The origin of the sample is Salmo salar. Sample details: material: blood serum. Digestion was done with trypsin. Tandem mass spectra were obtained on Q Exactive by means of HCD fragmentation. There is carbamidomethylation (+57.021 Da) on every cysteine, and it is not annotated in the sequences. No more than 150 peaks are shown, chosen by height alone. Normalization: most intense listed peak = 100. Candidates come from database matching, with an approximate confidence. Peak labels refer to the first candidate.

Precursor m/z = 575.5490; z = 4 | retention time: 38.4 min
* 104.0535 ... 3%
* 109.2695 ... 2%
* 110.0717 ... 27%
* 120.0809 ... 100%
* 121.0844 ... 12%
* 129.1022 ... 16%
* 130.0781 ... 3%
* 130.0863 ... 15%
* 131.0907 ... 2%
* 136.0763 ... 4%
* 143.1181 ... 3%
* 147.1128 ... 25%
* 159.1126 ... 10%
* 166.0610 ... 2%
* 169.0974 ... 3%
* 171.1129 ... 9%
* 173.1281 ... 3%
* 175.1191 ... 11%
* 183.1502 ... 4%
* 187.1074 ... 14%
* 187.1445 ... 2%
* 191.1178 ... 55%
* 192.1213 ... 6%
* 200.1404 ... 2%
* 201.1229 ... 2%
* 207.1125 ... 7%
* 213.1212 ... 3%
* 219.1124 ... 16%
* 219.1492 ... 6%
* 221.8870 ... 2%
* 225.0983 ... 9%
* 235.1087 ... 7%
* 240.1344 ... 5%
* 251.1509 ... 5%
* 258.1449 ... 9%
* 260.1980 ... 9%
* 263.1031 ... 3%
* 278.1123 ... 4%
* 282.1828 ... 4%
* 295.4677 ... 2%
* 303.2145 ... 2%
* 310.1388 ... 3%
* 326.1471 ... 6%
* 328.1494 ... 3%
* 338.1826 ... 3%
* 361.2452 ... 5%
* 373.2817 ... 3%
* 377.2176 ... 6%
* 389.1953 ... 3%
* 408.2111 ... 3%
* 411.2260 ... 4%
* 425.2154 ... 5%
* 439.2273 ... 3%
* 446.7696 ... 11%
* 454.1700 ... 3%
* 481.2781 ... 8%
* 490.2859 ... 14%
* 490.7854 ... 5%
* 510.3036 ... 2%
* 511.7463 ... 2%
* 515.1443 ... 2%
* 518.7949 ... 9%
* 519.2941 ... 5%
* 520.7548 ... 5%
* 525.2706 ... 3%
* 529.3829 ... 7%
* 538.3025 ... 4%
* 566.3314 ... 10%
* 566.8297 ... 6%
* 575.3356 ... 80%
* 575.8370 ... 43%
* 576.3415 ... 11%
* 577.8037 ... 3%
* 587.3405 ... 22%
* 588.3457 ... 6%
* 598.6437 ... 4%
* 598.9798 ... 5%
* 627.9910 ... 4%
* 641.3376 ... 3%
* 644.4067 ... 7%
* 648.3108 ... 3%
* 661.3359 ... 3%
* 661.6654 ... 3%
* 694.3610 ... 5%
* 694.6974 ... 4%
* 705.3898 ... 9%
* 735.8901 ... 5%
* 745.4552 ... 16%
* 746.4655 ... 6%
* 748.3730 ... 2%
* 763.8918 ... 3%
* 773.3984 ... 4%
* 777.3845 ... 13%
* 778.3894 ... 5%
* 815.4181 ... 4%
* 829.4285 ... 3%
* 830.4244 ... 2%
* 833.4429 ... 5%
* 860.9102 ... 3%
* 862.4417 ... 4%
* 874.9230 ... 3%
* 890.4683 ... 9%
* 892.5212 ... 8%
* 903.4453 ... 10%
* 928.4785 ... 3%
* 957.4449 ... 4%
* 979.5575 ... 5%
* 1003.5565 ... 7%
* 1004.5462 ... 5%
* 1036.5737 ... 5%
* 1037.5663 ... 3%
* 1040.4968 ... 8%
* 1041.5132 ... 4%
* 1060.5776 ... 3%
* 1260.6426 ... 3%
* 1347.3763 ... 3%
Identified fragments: y1 +K = 147.1128 | y2 +I = 260.1980 | y3 +T = 361.2452 | y4 +E = 490.2859 | y5 +P = 587.3405 | y8 +SND = 903.4453 | y9 +H = 1040.4968 | y9++ = 520.7548 | y15+++ = 598.6437 | y17+++ +TS = 661.3359 | y18+++ +V = 694.3610 | b2 +AF = 219.1124 | y1-H2O = 129.1022 | y1-NH3 = 130.0863 | y9-H2O++ = 511.7463 | a2 = 191.1178 | internal-VT-CO = 173.1281 | internal-VT = 201.1229 | internal-SH = 225.0983 | internal-HI = 251.1509 | internal-YN = 278.1123 | internal-PET-H2O = 310.1388 | internal-TSH = 326.1471 | internal-PET = 328.1494 | internal-SHI = 338.1826 | internal-VTSH = 425.2154 | internal-TSHI = 439.2273 | internal-HSND = 454.1700 | Imm-H = 110.0717 | Imm-F = 120.0809 | Imm-Y = 136.0763 | Imm-F 13C = 121.0844 | y1-NH3 13C = 131.0907 | a2 13C = 192.1213 | y5 13C = 588.3457 | y15+++ 13C = 598.9798 | y17+++ 13C = 661.6654 | y18+++ 13C = 694.6974
Plausible peptides:
1) AFVTSHIYNIIHSNDPETIK [near certain, 99%]
Calculated mass: 2298.1644 Da | Error: +1.1 ppm | Intensity explained: 46% | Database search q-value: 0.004 | Organism: Salmo salar | Neutral mass: 2298.167 Da